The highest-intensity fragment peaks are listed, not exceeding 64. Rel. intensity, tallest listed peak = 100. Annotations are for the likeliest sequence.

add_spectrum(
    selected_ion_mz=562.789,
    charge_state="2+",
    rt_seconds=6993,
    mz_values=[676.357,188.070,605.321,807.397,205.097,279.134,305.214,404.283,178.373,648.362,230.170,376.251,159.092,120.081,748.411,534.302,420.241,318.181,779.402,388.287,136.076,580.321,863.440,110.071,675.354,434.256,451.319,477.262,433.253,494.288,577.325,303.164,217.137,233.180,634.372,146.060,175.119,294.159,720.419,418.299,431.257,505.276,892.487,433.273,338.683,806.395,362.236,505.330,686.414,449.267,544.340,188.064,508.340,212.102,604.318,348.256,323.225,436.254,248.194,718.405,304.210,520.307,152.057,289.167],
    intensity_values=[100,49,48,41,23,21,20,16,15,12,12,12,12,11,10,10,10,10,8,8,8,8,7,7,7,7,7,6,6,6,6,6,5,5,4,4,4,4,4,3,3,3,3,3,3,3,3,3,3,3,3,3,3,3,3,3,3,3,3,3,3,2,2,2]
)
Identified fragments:
205.097 → y1 +W
318.181 → y2 +L
420.241 → b1 +[TMTpro]-D
477.262 → b2 +G
605.321 → b3 +Q
676.357 → b4 +A
807.397 → b5 +M
449.267 → a2
577.325 → a3
648.362 → a4
779.402 → a5
159.092 → imm W
305.214 → cleaved tag
Best hit: [TMTpro]-DGQAMLW
Certainty: almost certain
Molecular formula: C44[13C]7H78N10[15N]2O14S; Theoretical neutral mass: 1123.5657 Da; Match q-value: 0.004; Cleavage: one end was not made by the enzyme; Order taken from the database: none

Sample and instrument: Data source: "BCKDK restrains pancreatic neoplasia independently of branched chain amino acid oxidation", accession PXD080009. Organism(s): Mus musculus. The sample: material: pancreas tissue; extract: phosphopeptide enrichment (Fe-NTA). Enzyme: trypsin. The peptide ions were fragmented by HCD; the mass spectrometer was Orbitrap Fusion Lumos.